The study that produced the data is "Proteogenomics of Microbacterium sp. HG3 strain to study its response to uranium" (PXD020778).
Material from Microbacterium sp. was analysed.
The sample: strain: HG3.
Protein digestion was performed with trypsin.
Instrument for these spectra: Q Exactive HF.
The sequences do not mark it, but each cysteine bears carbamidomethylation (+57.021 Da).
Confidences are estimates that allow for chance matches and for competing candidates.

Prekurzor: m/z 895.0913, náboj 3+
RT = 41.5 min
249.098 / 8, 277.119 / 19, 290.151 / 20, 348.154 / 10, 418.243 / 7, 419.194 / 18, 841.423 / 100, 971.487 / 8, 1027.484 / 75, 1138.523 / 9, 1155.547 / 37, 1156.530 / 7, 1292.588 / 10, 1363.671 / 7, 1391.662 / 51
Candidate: AAFEAPVREQYEHQGEPYYATAR
Conf.: 0.90
PTMs: none | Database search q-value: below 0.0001 | Stretches of unproven order: A1-F3, A5-E9, Q10-E12, G15-E16, P17-Y19, A20-R23
Identified fragments:
int FE	277.119
b3	290.151
int AFE	348.154
y4	418.243
b4	419.194
y7	841.423
b9	971.487
y9	1027.484
y10-NH3	1138.523
y10	1155.547
a12	1363.671
b12	1391.662